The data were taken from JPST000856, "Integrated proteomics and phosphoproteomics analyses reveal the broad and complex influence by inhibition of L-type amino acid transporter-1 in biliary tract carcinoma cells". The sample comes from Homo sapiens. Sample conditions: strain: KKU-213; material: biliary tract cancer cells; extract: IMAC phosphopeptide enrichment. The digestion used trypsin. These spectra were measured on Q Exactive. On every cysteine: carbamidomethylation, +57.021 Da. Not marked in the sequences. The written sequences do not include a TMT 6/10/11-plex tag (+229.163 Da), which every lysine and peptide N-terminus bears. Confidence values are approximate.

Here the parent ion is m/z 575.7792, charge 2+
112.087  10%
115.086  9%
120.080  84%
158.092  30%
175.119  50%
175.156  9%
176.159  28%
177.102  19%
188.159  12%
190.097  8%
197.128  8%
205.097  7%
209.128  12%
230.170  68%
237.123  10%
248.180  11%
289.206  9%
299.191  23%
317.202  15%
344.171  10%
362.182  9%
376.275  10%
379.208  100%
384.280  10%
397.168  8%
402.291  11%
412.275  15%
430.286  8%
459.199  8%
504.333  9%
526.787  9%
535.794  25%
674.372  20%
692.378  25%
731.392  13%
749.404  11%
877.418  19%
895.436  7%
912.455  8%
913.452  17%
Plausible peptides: {"S(+79.97)IFDGFR": "high"}
Modified residues: phosphorylation on S1
Chemical formula: C47[13C]4H77N11[15N]O16P
Monoisotopic mass: 1149.5423 Da
Error: +1.4 ppm
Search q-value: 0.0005
Species: Homo sapiens
Observed mass: 1149.544 Da
Annotation: 175.119 (y1), 379.208 (y3), 397.168 (b1), 158.092 (y1-17), 362.182 (y3-17), 412.275 (b2-98), 674.372 (b4-98), 731.392 (b5-98), 526.787 (precursor-98^2), 177.102 (internal GF-28), 205.097 (internal GF), 112.087 (immonium R-17), 120.080 (immonium F), 230.170 (cleaved tag)